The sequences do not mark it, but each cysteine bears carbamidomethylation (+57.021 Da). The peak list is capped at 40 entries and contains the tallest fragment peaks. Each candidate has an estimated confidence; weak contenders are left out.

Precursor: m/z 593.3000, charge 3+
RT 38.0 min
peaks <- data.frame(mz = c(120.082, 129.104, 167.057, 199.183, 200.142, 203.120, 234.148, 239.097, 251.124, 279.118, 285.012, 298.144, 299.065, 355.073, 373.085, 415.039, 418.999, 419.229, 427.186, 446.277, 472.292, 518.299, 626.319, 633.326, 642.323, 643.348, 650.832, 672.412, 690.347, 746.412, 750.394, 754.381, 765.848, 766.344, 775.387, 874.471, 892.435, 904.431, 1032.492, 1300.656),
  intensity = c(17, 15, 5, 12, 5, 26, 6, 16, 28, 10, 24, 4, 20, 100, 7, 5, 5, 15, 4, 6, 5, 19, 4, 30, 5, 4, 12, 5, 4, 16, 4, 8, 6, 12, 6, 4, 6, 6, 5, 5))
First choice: FMAKPAEEQLDVGQSK, very strong, 99%
Modifications: none
Elemental formula: C77H124N20O26S
Calculated monoisotopic mass: 1776.8716 Da
Intensity explained: 41%
Source protein: Centromere protein C (CENPC, Q03188)
Residues: 425-440
Species: Homo sapiens
Neutral mass: 1776.878 Da
Interpreted peaks: y6 633.326, a2 251.124, y5 518.299, imm(F) 120.082, y7 746.412, y4 419.229, y1-H2O 129.104, y12 2+ 650.832, b2 279.118, y2 234.148, b8 904.431, b7 775.387, b9 1032.492, y12 1300.656, int(PAEE) 427.186, int(PAE) 298.144, y14 2+ 750.394, y8 874.471

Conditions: Organism of origin: Homo sapiens. Proteolysis was carried out with trypsin. Fragmentation type: HCD.